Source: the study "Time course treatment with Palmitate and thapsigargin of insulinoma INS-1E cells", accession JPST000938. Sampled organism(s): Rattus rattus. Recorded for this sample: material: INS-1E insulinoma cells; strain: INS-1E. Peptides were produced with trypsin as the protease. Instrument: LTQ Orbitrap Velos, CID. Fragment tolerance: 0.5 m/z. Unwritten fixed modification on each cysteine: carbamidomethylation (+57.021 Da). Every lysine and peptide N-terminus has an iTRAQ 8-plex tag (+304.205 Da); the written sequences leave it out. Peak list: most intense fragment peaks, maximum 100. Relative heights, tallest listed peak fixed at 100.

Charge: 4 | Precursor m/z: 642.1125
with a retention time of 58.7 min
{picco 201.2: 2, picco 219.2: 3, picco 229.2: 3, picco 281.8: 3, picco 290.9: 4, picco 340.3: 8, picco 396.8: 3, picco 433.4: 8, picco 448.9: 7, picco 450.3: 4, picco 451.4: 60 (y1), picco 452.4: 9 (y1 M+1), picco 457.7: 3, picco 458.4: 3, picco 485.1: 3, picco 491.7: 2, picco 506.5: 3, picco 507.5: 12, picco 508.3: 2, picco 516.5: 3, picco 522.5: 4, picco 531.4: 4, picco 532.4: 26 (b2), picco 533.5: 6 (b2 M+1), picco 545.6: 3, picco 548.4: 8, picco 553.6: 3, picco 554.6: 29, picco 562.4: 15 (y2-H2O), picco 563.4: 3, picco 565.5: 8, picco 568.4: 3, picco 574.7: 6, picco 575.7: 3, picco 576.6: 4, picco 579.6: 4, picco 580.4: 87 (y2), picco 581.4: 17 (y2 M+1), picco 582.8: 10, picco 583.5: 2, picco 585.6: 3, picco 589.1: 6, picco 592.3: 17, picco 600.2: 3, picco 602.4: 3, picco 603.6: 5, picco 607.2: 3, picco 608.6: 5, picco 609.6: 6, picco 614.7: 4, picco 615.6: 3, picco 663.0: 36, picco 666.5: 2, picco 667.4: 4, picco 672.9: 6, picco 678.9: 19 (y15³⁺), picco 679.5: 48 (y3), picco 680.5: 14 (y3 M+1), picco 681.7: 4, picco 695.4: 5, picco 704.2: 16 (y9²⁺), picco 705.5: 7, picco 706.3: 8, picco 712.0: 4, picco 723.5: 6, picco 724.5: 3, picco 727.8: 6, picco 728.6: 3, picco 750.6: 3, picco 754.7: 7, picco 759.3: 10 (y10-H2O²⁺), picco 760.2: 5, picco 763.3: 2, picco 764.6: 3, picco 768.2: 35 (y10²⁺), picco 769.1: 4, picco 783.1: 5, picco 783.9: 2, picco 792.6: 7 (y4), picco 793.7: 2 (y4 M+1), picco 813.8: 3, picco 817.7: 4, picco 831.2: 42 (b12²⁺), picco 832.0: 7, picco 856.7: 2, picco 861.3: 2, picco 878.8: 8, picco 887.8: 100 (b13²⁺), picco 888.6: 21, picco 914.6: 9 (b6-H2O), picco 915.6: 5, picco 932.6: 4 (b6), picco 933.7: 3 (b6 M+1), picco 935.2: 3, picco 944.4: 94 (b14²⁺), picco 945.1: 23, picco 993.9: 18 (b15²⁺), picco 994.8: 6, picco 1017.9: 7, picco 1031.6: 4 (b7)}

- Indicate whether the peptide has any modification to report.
  The answer is no.

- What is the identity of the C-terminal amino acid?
  That is lysine (K).

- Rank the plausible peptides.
    QVPDTSVQETDRILVEK (firm)

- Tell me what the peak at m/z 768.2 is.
  Peak m/z 768.2 -> y10²⁺: the last 10 residues (QETDRILVEK), charge 2+.

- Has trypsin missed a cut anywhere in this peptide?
  1, namely after R12.

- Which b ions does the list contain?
  b2, b6, b7, b12, b13, b14 and b15.